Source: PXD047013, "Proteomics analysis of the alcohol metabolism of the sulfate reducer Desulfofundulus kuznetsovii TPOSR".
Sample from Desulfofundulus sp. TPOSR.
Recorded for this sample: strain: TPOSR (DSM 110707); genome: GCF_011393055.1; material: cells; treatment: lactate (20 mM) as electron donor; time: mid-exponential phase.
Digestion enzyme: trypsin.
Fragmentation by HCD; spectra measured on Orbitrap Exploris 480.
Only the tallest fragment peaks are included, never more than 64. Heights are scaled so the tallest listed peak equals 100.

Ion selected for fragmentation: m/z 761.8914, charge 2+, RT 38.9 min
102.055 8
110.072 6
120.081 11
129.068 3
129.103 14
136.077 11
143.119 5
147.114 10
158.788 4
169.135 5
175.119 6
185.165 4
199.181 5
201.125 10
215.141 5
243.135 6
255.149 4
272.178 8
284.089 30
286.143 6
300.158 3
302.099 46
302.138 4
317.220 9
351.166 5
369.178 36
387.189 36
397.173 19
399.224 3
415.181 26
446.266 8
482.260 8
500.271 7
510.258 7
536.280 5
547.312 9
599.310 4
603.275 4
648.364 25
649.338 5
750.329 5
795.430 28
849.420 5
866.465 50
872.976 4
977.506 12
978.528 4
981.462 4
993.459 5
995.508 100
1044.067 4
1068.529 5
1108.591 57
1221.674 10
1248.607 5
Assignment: EGDIIEAFTTEAVK 0.99
PTMs: none | Molecular formula: C67H107N15O25 | Calculated monoisotopic mass: 1521.7563 Da | Bond coverage: 10 of 13 | Protein match: Translation initiation factor IF-2 (infB, A0A1M6B4N7) | Observed mass: 1521.768 Da
Marked peaks: y1 147.114; y3 317.220; y4 446.266; y5 547.312; y6 648.364; y7 795.430; y8 866.465; y9 995.508; y10 1108.591; y11 1221.674; b3 302.099; b4 415.181; y1-H2O 129.103; y9-H2O 977.506; b3-H2O 284.089; b4-H2O 397.173; b5-H2O 510.258; a1 102.055; a4 387.189; int(IE-CO) 215.141; int(IE) 243.135; int(GDI) 286.143; int(EAV) 300.158; int(TEA) 302.138; int(GDII) 399.224; imm F 120.081